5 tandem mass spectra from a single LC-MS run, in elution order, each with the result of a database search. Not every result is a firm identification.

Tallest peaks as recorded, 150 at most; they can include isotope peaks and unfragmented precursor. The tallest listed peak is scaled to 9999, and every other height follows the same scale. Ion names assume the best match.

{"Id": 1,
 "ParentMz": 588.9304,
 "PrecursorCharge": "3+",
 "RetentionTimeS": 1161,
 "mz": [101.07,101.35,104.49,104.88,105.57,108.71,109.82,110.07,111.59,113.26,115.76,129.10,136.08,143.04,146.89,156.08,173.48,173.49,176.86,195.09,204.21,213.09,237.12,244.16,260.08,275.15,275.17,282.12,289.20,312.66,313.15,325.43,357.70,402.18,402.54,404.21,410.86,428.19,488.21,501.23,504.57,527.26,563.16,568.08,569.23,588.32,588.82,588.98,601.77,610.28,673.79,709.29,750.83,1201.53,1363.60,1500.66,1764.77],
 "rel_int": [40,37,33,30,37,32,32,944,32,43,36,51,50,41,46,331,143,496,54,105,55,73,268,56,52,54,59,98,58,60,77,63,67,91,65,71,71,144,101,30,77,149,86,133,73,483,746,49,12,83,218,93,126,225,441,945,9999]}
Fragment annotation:
- immonium Q, 101.07
- immonium H, 110.07
- immonium Y, 136.08
- y1, 156.08
- a2, 237.12
- internal HGS, 282.12
- b3, 402.18
- y4, 428.19
- y5, 527.26
- y11^2+, 610.28
- y13-NH3^2+, 673.79
- y14^2+, 750.83
- y11-H2O, 1201.53
- y13, 1363.60
- y14, 1500.66
- precursor, 1764.77
Putative IDs:
- TYHGSPDQSHQVTGNH - 90%
Intensity explained: 78%
Taxon: Homo sapiens

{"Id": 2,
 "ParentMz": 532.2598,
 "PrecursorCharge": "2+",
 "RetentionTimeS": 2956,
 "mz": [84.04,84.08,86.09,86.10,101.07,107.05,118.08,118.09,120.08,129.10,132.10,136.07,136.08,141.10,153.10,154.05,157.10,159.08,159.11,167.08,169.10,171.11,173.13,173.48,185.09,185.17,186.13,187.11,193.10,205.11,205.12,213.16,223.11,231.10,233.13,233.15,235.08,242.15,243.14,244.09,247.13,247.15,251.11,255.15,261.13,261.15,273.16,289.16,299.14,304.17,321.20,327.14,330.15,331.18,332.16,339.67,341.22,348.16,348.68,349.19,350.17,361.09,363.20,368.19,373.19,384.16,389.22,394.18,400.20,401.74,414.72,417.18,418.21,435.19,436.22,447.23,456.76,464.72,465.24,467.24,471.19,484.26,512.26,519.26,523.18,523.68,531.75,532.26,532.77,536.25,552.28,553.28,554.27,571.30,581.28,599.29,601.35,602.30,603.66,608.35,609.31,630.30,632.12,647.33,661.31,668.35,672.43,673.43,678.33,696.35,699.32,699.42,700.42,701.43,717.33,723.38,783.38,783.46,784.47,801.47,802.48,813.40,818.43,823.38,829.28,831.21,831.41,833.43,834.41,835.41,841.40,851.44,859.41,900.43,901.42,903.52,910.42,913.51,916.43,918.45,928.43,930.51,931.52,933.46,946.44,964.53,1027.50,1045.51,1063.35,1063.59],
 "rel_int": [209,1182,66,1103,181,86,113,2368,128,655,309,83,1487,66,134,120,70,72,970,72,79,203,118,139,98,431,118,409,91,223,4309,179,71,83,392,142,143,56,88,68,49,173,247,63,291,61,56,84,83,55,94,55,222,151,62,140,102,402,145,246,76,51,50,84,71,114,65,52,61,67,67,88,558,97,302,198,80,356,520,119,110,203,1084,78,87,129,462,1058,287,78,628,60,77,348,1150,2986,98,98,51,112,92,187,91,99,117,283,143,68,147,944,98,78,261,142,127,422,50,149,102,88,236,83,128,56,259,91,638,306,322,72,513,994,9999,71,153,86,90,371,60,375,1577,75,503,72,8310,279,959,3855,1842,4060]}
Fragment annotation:
- immonium K-NH3, 84.08
- y1, 118.09
- immonium Y, 136.08
- internal SP-CO, 157.10
- internal SP-H2O, 167.08
- b2-NH3, 169.10
- internal SP, 185.09
- b2, 186.13
- y2-H2O, 187.11
- y2, 205.12
- internal YS-CO, 223.11
- internal PY-CO, 233.13
- internal YS, 251.11
- internal PY, 261.13
- internal YY-CO, 299.14
- a3, 321.20
- internal YY, 327.14
- internal YSP-H2O, 330.15
- b3-H2O, 331.18
- b3-NH3, 332.16
- b6-H2O^2+, 339.67
- internal YSP, 348.16
- b6^2+, 348.68
- b3, 349.19
- y3-H2O, 350.17
- y3, 368.19
- internal GYY, 384.16
- internal SPYS, 435.19
- y4-H2O, 447.23
- b8-H2O^2+, 464.72
- y4, 465.24
- internal GYYS, 471.19
- a4, 484.26
- b4, 512.26
- y5, 552.28
- y5 iso1, 553.28
- a5, 571.30
- b5-H2O, 581.28
- b5, 599.29
- a6, 668.35
- b6-H2O, 678.33
- b6, 696.35
- a7, 831.41
- b7-H2O, 841.40
- b7, 859.41
- a8, 918.45
- b8-H2O, 928.43
- b8, 946.44
Putative IDs:
- KGYYSPYSV - 99%
Intensity explained: 60%
Taxon: Homo sapiens

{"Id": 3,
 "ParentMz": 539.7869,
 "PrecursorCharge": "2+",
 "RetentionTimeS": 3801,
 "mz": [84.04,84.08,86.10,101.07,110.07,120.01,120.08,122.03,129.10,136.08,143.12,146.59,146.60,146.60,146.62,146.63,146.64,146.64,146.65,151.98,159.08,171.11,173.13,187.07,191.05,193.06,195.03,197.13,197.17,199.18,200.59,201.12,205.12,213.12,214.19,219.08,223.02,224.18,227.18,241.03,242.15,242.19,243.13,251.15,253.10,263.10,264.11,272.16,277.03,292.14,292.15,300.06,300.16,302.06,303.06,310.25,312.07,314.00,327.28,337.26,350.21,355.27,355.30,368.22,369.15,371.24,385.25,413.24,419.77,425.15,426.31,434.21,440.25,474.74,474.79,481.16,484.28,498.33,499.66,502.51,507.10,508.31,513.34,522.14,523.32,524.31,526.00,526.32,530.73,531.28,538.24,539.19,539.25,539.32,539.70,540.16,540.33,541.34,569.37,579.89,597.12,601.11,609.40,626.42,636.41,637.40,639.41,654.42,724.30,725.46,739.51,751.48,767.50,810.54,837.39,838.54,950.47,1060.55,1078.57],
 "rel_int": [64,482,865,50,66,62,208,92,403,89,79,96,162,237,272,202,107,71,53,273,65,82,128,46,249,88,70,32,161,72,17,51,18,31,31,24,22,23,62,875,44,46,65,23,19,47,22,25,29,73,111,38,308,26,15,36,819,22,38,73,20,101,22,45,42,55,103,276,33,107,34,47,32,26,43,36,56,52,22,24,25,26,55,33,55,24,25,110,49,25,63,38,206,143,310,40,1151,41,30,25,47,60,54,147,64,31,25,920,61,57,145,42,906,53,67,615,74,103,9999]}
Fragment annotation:
- immonium E-H2O, 84.04
- immonium K-NH3, 84.08
- immonium L/I, 86.10
- y2, 193.06
- a2, 214.19
- b2-H2O, 224.18
- b2, 242.19
- a3, 327.28
- b3-H2O, 337.26
- b3, 355.27
- y4, 425.15
- precursor-NH3^2+, 531.28
- a6, 626.42
- b6-H2O, 636.41
- b6-NH3, 637.40
- b6, 654.42
- y7, 724.30
- y8, 837.39
- y9, 950.47
- precursor, 1078.57
Putative IDs:
- KLILGEMTCA - 60%

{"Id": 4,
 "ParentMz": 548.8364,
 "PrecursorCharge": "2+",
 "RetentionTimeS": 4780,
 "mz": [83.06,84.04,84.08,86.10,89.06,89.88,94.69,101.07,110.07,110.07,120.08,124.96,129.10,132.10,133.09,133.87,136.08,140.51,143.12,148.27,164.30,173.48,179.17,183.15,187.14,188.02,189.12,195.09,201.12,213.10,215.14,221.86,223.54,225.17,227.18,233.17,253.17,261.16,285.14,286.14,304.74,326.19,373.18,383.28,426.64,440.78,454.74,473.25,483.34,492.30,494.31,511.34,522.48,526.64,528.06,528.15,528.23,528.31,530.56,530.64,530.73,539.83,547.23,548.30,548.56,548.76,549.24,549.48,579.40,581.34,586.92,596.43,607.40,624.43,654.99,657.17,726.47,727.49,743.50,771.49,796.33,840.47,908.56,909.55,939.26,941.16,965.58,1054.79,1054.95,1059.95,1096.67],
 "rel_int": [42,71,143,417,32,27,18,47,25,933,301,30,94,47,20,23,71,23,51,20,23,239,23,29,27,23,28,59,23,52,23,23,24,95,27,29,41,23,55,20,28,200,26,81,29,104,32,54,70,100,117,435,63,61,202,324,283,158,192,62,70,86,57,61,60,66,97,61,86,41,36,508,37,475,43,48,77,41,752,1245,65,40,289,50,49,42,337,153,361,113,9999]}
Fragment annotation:
- immonium Q-NH3, 84.04
- immonium L/I, 86.10
- immonium Q, 101.07
- immonium H, 110.07
- immonium F, 120.08
- y1, 132.10
- y2, 189.12
- b2-NH3, 253.17
- y3, 326.19
- b3, 383.28
- y4, 473.25
- a4, 483.34
- b4-NH3, 494.31
- b4, 511.34
- precursor-H2O^2+, 539.83
- a5, 596.43
- b5-NH3, 607.40
- b5, 624.43
- a6, 743.50
- b6, 771.49
- b7, 908.56
- b7 iso1, 909.55
- b8, 965.58
- precursor, 1096.67
Putative IDs:
- RLLQIFHGL - 99%
Intensity explained: 78%
Taxon: Homo sapiens

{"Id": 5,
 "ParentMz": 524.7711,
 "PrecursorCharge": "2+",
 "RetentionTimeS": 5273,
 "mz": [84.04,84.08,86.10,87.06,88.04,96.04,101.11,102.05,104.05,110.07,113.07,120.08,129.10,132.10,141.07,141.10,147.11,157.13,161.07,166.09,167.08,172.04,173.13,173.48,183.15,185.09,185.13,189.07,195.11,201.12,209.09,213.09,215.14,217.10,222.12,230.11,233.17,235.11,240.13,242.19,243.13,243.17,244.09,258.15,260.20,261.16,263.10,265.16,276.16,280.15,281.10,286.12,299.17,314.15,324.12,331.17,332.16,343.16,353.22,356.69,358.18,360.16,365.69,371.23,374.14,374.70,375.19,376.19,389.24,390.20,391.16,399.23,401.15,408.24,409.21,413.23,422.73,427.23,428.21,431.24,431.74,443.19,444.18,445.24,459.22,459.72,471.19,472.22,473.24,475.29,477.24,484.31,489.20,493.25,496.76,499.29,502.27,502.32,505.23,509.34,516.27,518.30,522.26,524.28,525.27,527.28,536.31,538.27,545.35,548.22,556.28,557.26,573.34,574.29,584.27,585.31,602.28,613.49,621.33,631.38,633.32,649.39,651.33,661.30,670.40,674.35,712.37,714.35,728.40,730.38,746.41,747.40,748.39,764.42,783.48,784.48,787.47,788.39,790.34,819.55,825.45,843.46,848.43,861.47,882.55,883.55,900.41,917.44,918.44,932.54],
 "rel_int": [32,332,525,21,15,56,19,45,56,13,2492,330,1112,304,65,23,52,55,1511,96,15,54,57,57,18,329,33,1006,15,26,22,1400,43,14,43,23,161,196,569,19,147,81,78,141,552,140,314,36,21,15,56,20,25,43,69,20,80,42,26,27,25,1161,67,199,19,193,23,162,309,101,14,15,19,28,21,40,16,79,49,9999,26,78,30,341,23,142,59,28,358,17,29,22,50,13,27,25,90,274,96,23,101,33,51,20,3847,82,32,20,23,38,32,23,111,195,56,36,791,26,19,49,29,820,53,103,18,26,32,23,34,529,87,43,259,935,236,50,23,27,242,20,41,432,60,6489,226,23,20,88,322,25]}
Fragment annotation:
- immonium E-H2O, 84.04
- immonium L/I, 86.10
- immonium N, 87.06
- immonium E, 102.05
- immonium F, 120.08
- y1, 132.10
- a2, 157.13
- b2, 185.13
- y2-H2O, 243.13
- b3, 299.17
- y3, 375.19
- b4, 428.21
- a5, 499.29
- y4-NH3, 505.23
- precursor-NH3^2+, 516.27
- y4, 522.26
- b5, 527.28
- y5, 621.33
- b6, 674.35
- b7, 788.39
- b8-NH3, 900.41
- b8, 917.44
Putative IDs:
- AINEVFNEL - 50%
- KELSAQMEL - 5%
Likely interfering peptide: GMPDFLEKL (2+), giving b2 189.07, y2 260.20, b3 286.12, y3 389.24, b4 401.15, y4 502.32, b5 548.22, y5 649.39, b6 661.30, y6 764.42, b7 790.34, y7 861.47, b8 918.44

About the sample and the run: Organism(s): Homo sapiens. Note that the peptides were measured with no protease digestion. Instrument for these spectra: Orbitrap Fusion.